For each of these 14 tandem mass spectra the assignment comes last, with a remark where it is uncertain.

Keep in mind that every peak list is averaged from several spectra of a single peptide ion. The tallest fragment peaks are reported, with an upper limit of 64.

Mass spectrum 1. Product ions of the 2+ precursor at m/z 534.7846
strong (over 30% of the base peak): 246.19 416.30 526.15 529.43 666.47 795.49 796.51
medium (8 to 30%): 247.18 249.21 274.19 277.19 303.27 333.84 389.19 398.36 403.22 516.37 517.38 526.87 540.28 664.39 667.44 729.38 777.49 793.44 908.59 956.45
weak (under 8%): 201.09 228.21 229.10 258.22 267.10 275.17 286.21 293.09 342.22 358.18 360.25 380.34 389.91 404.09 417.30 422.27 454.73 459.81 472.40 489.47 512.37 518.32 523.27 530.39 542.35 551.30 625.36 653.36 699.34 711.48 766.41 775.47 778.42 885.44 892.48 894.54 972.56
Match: C[Carbamidomethyl]IEHLLQR
Match confidence: 99%
Marked peaks: 303.27 [y2]; 416.30 [y3]; 529.43 [y4]; 666.47 [y5]; 333.84 [y5(2+)]; 795.49 [y6]; 908.59 [y7]; 274.19 [b2]; 403.22 [b3]; 540.28 [b4]; 653.36 [b5]; 766.41 [b6]; 894.54 [b7]; 286.21 [y2-NH3]; 777.49 [y6-H2O]; 246.19 [a2]; 625.36 [a5]; 398.36 [y6(2+) or y3-H2O]; 526.15 [parent-H2O(2+)]; 417.30 [y3+i]; 530.39 [y4+i]; 667.44 [y5+i]; 796.51 [y6+i]

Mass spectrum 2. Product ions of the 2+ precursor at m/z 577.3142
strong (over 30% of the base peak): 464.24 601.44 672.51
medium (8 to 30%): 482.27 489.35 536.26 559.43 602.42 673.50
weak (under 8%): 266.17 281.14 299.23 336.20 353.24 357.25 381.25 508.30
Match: Q[Gln->pyro-Glu]DGPTALILSR
Match confidence: 90%
Marked peaks: 601.44 [y5]; 672.51 [y6]; 381.25 [b4]; 482.27 [b5]; 357.25 [y3-H2O]; 266.17 [b3-H2O]; 536.26 [b6-NH3]; 353.24 [a4]; 464.24 [y9(2+) or b5-H2O]; 602.42 [y5+i]; 673.50 [y6+i]

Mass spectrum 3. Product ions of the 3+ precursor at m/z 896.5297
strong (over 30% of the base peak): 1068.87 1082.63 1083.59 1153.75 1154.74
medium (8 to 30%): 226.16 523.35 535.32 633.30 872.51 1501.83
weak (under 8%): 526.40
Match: GLPLGLVTNKPTPFVAPLLEALDIAK
Match confidence: 60%
Other possibilities: other (confidence 40%)
Marked peaks: 872.51 [y8]; 1082.63 [y10]; 1153.75 [y11]; 1068.87 [y20(2+)]; 633.30 [b7-NH3]; 523.35 [a6]; 1083.59 [y10+i]

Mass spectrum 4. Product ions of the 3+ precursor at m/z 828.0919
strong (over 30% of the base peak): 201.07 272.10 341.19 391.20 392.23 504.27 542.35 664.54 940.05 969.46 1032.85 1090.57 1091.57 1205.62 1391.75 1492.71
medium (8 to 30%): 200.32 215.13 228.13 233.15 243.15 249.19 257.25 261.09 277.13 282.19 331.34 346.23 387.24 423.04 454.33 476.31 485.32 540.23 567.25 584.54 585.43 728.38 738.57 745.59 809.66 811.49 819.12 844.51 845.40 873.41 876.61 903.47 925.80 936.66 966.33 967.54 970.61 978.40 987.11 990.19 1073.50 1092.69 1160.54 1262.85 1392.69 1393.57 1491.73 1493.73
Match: AEAFLN[Deamidated]TELTWDGIQQPLLGHK
Match confidence: 99%
Marked peaks: 341.19 [y3]; 454.33 [y4]; 567.25 [y5]; 664.54 [y6]; 1090.57 [y10]; 1205.62 [y11]; 1391.75 [y12]; 1492.71 [y13]; 1032.85 [y18(2+)]; 201.07 [b2]; 272.10 [b3]; 903.47 [y8-NH3]; 1073.50 [b10-H2O]; 391.20 [a4]; 504.27 [a5]; 1493.73 [y13+i]

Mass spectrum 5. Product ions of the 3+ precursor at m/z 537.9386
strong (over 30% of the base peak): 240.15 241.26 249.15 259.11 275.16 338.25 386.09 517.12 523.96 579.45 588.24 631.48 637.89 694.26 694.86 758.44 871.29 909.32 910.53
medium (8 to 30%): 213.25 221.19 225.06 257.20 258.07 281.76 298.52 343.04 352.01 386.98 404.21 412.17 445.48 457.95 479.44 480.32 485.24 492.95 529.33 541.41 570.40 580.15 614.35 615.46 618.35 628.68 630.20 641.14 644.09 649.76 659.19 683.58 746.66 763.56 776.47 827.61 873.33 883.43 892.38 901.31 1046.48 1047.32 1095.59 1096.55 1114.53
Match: E[Glu->pyro-Glu]ILVEHYDNIEQK
Match confidence: 99%
Marked peaks: 275.16 [y2]; 404.21 [y3]; 517.12 [y4]; 259.11 [y4(2+)]; 631.48 [y5]; 909.32 [y7]; 1046.48 [y8]; 523.96 [y8(2+)]; 588.24 [y9(2+)]; 637.89 [y10(2+)]; 694.26 [y11(2+)]; 225.06 [b2]; 338.25 [b3]; 1095.59 [b9]; 257.20 [y2-H2O]; 614.35 [y5-NH3]; 615.46 [y5-NH3+i]

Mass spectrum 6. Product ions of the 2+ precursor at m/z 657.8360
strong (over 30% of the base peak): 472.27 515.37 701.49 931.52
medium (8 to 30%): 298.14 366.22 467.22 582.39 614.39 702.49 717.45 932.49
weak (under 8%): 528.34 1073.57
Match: Q[Gln->pyro-Glu]QGSTESVLNLR
Match confidence: 90%
Marked peaks: 515.37 [y4]; 614.39 [y5]; 701.49 [y6]; 931.52 [y8]; 366.22 [b4-H2O]; 467.22 [b5-H2O]; 702.49 [y6+i]; 932.49 [y8+i]

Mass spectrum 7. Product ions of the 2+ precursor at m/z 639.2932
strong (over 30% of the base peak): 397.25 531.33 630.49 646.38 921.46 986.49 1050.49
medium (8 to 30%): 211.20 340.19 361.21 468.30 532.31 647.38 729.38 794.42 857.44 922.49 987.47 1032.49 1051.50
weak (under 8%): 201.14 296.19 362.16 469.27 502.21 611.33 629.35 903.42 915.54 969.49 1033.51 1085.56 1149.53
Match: QVEGAM[Oxidation]N[Deamidated]GIGER
Match confidence: 99%
Marked peaks: 361.21 [y3]; 531.33 [y5]; 646.38 [y6]; 921.46 [y9]; 1050.49 [y10]; 1149.53 [y11]; 629.35 [y6-NH3]; 903.42 [y9-H2O]; 1032.49 [y10-H2O]; 211.20 [b2-NH3]; 340.19 [b3-NH3]; 468.30 [b5-NH3]; 729.38 [b7-H2O]; 1085.56 [b11-H2O]; 397.25 [y7(2+) or b4-NH3]; 630.49 [parent-H2O(2+)]; 362.16 [y3+i]; 469.27 [b5-NH3+i]; 532.31 [y5+i]; 647.38 [y6+i]; 922.49 [y9+i]; 1051.50 [y10+i]

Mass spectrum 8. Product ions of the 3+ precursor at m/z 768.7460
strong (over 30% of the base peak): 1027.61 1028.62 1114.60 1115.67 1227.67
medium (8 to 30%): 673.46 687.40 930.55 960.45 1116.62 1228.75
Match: AAATVSSWGFVISPEQILQTAK
Match confidence: 90%
Marked peaks: 673.46 [y6]; 930.55 [y8]; 1027.61 [y9]; 1114.60 [y10]; 1227.67 [y11]; 960.45 [b10-H2O]; 1028.62 [y9+i]; 1115.67 [y10+i]; 1228.75 [y11+i]

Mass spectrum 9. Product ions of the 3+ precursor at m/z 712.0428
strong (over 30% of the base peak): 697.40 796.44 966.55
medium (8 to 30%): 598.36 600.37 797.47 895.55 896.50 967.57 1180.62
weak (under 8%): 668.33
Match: LENQLSPATDVAVVPHSSAAK
Match confidence: 90%
Marked peaks: 600.37 [y6]; 697.40 [y7]; 796.44 [y8]; 895.55 [y9]; 966.55 [y10]; 1180.62 [y12]; 598.36 [b5]; 797.47 [y8+i]; 896.50 [y9+i]; 967.57 [y10+i]

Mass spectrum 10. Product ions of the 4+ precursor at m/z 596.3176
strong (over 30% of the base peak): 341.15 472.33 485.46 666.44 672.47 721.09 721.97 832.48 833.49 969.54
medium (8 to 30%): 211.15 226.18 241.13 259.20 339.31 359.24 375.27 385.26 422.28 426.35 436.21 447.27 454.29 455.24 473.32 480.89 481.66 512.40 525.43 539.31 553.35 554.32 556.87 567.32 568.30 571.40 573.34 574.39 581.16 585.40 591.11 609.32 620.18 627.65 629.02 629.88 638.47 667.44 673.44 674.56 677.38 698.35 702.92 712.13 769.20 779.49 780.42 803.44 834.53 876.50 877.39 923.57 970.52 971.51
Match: LPAGDLVLYPSSSLHC[Carbamidomethyl]VTPVTR
Match confidence: 99%
Marked peaks: 375.27 [y3]; 472.33 [y4]; 573.34 [y5]; 672.47 [y6]; 832.48 [y7]; 969.54 [y8]; 485.46 [y8(2+)]; 585.40 [y10(2+)]; 629.02 [y11(2+)]; 721.09 [y13(2+)]; 211.15 [b2]; 339.31 [b4]; 454.29 [b5]; 567.32 [b6]; 666.44 [b7]; 779.49 [b8]; 259.20 [y2-NH3]; 436.21 [b5-H2O]; 539.31 [a6]; 638.47 [a7]; 473.32 [y4+i]; 667.44 [b7+i]; 673.44 [y6+i]; 780.42 [b8+i]; 833.49 [y7+i]; 970.52 [y8+i]

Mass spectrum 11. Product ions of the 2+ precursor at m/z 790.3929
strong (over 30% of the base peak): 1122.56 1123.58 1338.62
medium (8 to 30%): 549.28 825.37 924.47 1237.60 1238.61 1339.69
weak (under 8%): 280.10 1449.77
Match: LQTDPTVIYGMGER
Match confidence: 90%
Marked peaks: 549.28 [y5]; 825.37 [y7]; 924.47 [y8]; 1122.56 [y10]; 1237.60 [y11]; 1338.62 [y12]; 1449.77 [y13-NH3]; 1123.58 [y10+i]; 1238.61 [y11+i]; 1339.69 [y12+i]

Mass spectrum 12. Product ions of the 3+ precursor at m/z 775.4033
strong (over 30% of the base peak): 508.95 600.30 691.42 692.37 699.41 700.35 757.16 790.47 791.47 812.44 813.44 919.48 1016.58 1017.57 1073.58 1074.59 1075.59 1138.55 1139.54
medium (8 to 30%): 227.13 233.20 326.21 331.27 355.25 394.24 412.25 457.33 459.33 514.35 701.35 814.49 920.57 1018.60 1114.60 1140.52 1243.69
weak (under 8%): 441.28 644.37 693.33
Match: N[Deamidated]YHIAVLPGDGIGPEVMTQALK
Match confidence: 99%
Marked peaks: 331.27 [y3]; 459.33 [y4]; 691.42 [y6]; 790.47 [y7]; 919.48 [y8]; 1016.58 [y9]; 508.95 [y9(2+)]; 1073.58 [y10]; 1243.69 [y12]; 757.16 [y15(2+)]; 600.30 [b5]; 699.41 [b6]; 812.44 [b7]; 1138.55 [b11]; 441.28 [y4-H2O]; 692.37 [y6+i]; 700.35 [b6+i]; 920.57 [y8+i]; 1017.57 [y9+i]; 1074.59 [y10+i]

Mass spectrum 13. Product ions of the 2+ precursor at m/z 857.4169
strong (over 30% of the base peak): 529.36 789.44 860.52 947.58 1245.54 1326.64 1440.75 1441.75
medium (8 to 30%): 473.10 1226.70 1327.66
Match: IC[Carbamidomethyl]NTDYSALFSPAVR
Match confidence: 90%
Marked peaks: 529.36 [y5]; 789.44 [y7]; 860.52 [y8]; 947.58 [y9]; 1326.64 [y12]; 1440.75 [y13]; 1327.66 [y12+i]; 1441.75 [y13+i]

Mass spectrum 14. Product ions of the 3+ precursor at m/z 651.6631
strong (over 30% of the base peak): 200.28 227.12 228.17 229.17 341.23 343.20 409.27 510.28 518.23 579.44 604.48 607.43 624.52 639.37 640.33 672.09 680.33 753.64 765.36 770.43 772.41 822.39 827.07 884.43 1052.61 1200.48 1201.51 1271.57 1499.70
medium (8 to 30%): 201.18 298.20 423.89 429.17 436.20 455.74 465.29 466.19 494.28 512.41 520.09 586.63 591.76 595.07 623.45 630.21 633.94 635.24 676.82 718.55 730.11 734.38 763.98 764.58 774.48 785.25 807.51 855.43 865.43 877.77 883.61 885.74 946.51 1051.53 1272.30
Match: LLNLDLADDSLMETPHR
Match confidence: 99%
Marked peaks: 409.27 [y3]; 510.28 [y4]; 639.37 [y5]; 770.43 [y6]; 883.61 [y7]; 1200.48 [y10]; 1271.57 [y11]; 1499.70 [y13]; 227.12 [b2]; 341.23 [b3]; 865.43 [y7-H2O]; 763.98 [b14-H2O(2+)]; 640.33 [y5+i]; 1201.51 [y10+i]

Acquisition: The sample was obtained from Escherichia coli. Tandem mass spectra were obtained by HCD. Fragment masses are of low resolution, good to about 0.5 m/z.